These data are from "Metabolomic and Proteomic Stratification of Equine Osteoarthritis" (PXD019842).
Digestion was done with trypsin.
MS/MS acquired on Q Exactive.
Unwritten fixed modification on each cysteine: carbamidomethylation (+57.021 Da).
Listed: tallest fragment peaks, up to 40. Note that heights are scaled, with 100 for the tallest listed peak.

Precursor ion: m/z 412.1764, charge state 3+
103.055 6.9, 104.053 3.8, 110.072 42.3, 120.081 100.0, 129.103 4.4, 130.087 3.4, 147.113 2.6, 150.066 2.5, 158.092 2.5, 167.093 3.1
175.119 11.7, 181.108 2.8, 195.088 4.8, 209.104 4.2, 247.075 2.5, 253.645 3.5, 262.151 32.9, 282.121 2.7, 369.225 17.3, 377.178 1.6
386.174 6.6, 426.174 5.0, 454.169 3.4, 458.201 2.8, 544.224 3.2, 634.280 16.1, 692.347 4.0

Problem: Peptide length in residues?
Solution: 12 residues long.

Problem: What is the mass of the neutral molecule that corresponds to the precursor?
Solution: With 1.00728 as the proton mass, (m/z − 1.00728) × 3 = 1233.507 Da.

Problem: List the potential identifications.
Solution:
* FGDSGHGAEDSR (prob. 99%)

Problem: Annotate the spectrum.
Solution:
ion	m/z
y1	175.119
y2	262.151
y3	377.178
y6	634.280
y7++	386.174
y9++	458.201
y11++	544.224
y1-NH3	158.092
internal GH-CO	167.093
internal GH	195.088
internal SGH	282.121
imm H	110.072
imm F	120.081

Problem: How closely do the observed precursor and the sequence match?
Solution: Calculated m/z: 412.1743; error: +5.1 ppm.